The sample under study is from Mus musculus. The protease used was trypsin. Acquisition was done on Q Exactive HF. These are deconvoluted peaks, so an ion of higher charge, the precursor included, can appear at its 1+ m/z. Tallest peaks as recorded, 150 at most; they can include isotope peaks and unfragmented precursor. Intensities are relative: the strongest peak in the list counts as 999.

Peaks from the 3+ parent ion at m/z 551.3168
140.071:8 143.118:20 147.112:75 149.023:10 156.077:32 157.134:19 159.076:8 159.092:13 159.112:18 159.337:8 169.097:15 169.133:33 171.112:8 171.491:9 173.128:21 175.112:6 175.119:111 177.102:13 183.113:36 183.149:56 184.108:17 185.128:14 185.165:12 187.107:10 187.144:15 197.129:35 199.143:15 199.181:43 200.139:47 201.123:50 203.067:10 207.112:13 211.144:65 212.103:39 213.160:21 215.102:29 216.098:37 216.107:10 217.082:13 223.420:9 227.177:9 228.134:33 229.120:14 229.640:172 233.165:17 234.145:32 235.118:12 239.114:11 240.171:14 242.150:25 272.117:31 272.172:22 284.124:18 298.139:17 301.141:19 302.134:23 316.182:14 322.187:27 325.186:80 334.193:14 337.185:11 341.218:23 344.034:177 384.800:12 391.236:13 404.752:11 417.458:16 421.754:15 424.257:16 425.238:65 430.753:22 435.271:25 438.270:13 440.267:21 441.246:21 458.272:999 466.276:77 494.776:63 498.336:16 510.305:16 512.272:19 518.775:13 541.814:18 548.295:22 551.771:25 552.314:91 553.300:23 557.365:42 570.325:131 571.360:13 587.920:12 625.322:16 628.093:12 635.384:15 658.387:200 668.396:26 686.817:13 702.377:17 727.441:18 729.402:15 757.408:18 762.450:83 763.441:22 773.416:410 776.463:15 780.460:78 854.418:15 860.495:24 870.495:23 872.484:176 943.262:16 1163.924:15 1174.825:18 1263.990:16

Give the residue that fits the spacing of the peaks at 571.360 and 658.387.
The residue matching the gap of 87.027 is serine (S), residue mass 87.032.

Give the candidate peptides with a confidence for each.
QVIQTPLVDSLPVSR (high, 95%)

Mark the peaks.
ion	m/z
y4	458.272
y7	773.416
y6	658.387
y8	872.484
y4²⁺	229.640
b5	570.325
y1	175.119
y14²⁺	762.450
b7	780.460
internal PL	211.144
internal PLVD	425.238
internal PL-CO	183.149
internal SL	201.123
a2	200.139
internal SL-H2O	183.113
internal PV	197.129
internal PV-CO	169.133
b2	228.134
internal VD	215.102
internal IQ	242.150
internal VDS	302.134
b3	341.218
b5-NH3	553.300
b7-NH3	763.441
internal VI	213.160
y4-NH3	441.246
internal SL-CO	173.128
y4-H2O	440.267
internal PLVDS	512.272
internal VS-CO	159.112
y10²⁺	541.814
internal VDS-H2O	284.124
internal VS-H2O	169.097
y5	571.360
internal VI-CO	185.165
internal VD iso1	216.107
internal DS	203.067
internal VS	187.107

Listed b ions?
b2, b3, b5 and b7.

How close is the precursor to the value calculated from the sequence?
From the calculated m/z, 551.3174, an error of -1.1 ppm follows.

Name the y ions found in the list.
y1, y4, y5, y6, y7, y8, y10 and y14.

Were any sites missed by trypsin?
Count: 0.